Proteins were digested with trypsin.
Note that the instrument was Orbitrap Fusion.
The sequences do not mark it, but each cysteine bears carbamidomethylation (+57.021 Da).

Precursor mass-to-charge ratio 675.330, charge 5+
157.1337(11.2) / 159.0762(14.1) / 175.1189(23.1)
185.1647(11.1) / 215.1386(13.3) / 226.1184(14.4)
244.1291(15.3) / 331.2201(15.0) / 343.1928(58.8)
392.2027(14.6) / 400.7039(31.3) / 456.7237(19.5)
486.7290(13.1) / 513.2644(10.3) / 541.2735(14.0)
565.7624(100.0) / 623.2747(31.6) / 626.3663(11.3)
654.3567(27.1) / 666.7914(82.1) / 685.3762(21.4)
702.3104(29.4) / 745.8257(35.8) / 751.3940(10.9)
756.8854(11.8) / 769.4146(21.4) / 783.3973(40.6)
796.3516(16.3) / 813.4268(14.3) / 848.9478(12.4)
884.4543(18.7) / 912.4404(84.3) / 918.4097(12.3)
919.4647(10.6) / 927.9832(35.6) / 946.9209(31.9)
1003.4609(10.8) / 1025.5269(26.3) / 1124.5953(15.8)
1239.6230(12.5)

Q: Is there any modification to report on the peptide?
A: No, none.

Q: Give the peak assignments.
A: y11²⁺ (565.7624), b8 (912.4404), y13²⁺ (666.7914), y6²⁺ (343.1928), b7 (783.3973), y15²⁺ (745.8257), y19²⁺ (946.9209), y12²⁺ (623.2747), y7²⁺ (400.7039), y14²⁺ (702.3104), b6 (654.3567), b9 (1025.5269), y1 (175.1189), y6 (685.3762), b14²⁺ (769.4146), b8²⁺ (456.7237), y16²⁺ (796.3516), b10 (1124.5953), int(DK) (244.1291), y2 (331.2201), b7²⁺ (392.2027), int(AGP) (226.1184), a2 (159.0762), b5 (541.2735), int(TL) (215.1386), y9²⁺ (486.7290), b11 (1239.6230), y18²⁺ (918.4097), a6 (626.3663), y20²⁺ (1003.4609), b9²⁺ (513.2644)

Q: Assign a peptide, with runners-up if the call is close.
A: GERPTLEEIVDKIGPFTSASDGTGDDAGPERR (prob. 99%)

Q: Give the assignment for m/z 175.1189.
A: m/z 175.1189 corresponds to y1, i.e. the last residue (R), charge 1+.

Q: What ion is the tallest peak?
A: That's y11²⁺ at m/z 565.7624, in other words the last 11 residues (GTGDDAGPERR), charge 2+.